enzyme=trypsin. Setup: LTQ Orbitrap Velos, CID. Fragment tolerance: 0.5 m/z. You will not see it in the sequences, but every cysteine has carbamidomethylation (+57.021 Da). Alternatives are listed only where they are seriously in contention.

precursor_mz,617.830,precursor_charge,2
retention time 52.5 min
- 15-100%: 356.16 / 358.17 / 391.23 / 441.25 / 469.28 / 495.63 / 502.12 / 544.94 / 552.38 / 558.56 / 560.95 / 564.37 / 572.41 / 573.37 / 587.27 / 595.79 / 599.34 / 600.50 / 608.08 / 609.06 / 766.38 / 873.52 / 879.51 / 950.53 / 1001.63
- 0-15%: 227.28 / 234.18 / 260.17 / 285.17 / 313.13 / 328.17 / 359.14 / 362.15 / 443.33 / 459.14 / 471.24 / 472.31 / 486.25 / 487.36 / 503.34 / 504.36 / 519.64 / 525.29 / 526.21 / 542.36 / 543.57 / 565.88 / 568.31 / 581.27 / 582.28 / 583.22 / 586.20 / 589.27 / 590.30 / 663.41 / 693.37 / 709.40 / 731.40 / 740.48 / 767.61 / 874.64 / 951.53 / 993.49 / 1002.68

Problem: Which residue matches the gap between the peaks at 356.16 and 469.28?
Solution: The gap comes to 113.12. The residue that fits is leucine or isoleucine (L/I), residue mass 113.08.

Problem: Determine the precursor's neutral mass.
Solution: 1233.645 Da, calculated as (m/z − 1.00728) × 2.

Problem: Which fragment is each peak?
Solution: 234.18 is y3 +SGA, 362.15 is y5 +GA, 572.41 is y7 +PI, 709.40 is y8 +H, 766.38 is y9 +G, 879.51 is y10 +L, 950.53 is y11 +A, 525.29 is y12^2+ +V, 560.95 is y13^2+ +A, 285.17 is b4, 356.16 is b5 +A, 469.28 is b6 +L, 663.41 is b8 +GH, 873.52 is b10 +PI, 1001.63 is b12 +GA, 544.94 is b13^2+ +S, 328.17 is a5, 441.25 is a6, 609.06 is precursor-18^2+, 874.64 is b10 isotope, 951.53 is y11 isotope, 1002.68 is b12 isotope

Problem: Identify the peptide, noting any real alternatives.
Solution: {"GGAVALGHPIGASGA": "99%"}

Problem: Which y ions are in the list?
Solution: y3, y5, y7, y8, y9, y10, y11, y12 and y13.

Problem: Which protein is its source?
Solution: acetyl-CoA C-acetyltransferase (MXAN_3791, Q1D5V0), residues 343 to 357.

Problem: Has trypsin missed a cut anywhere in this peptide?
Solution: Count: 0.